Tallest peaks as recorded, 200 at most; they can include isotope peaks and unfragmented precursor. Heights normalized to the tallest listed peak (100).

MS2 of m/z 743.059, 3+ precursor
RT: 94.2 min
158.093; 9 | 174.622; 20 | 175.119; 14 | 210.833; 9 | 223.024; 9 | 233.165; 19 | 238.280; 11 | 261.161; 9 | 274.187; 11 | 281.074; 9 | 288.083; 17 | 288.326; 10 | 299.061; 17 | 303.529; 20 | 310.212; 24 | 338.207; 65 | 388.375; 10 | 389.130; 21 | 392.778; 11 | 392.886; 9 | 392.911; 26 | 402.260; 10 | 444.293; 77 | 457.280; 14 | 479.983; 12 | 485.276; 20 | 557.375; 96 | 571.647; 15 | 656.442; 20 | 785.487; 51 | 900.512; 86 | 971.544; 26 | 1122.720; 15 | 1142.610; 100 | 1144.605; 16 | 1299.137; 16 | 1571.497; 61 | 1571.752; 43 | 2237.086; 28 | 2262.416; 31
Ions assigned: 175.119 (y1 +R) | 274.187 (y2 +V) | 444.293 (y4 +GL) | 557.375 (y5 +I) | 656.442 (y6 +V) | 785.487 (y7 +E) | 900.512 (y8 +D) | 971.544 (y9 +A) | 1142.610 (y11 +GN) | 338.207 (b3 +[-17.0265]-QII) | 485.276 (b4 +F) | 158.093 (y1-NH3) | 310.212 (a3) | 457.280 (a4) | 233.165 (internal-IF-CO) | 261.161 (internal-IF) | 288.083 (internal-DGD) | 389.130 (internal-TDGD)
Match: [-17.0265]-QIIFLTDGDVGNADEVIGLVR (very high)
Formula: C99H159N25O33
Explained intensity: 63%
Bond coverage: 11 of 20
Protein: Putative vacuolar protein sorting 26, vps26 (A0A3Q0KV65)
Neutral mass: 2226.155 Da
Order not shown by the fragments: Q1-I3, L5-V10, G11-N12, G18-L19

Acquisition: Species of origin: Schistosoma mansoni. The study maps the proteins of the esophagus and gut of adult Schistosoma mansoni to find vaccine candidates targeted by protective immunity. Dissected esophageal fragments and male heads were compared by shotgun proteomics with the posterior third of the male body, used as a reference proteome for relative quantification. Conditions of this sample: material: esophageal fragment; time: adult, 45 days after mouse infection. The protease used was trypsin.